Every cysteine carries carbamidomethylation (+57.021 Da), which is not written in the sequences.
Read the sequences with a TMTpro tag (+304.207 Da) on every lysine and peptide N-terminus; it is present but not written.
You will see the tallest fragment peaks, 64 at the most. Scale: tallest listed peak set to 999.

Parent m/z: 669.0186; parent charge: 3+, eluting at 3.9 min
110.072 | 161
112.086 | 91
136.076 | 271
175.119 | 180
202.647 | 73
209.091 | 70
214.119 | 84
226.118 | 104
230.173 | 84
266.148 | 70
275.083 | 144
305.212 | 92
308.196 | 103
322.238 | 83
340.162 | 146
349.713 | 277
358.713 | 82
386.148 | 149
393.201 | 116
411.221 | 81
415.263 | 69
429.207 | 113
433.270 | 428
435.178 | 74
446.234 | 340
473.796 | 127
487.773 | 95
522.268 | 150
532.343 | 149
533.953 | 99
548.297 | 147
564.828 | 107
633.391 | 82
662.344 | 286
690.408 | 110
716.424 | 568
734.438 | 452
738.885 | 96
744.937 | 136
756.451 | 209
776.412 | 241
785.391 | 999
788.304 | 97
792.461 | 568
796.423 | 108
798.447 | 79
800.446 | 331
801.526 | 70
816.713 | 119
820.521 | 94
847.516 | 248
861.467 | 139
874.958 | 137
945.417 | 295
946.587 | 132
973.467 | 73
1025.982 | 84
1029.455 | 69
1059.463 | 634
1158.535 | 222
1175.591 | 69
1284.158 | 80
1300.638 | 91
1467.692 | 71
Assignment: QVTTLVNCPQNPSSR
Match probability: 99%
Runners-up: nothing close
PTMs: only the fixed ones
Precursor mass error: -2.2 ppm
Matched intensity: 50%
Bonds covered: 10 of 14
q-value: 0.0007
Protein: Catenin alpha-3 (CTNNA3, Q9UI47)
Position in protein: 33-47
Peptide ends: one end was not made by the enzyme
Peak labels: 785.391 (y7); 1059.463 (y9); 716.424 (b4-H2O); 734.438 (b4); 433.270 (b1); 446.234 (y4); 945.417 (y8); 847.516 (b5); 1158.535 (y10); 175.119 (y1); 532.343 (b2); 386.148 (int CPQ); 340.162 (int PQN); 275.083 (int NC); 946.587 (b6); 393.201 (y7²⁺); 429.207 (y4-NH3); 226.118 (int PQ); 112.086 (Imm-R-NH3); 214.119 (int VN); 633.391 (b3)

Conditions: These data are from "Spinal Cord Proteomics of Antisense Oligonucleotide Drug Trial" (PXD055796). Sample origin: Homo sapiens. Recorded for this sample: run type: fraction series; material: spinal cord tissue; extract: high-pH reversed-phase peptide fraction; fraction: 86. Proteins were digested with trypsin. For these measurements the instrument was Orbitrap Astral and fragmentation was done by HCD.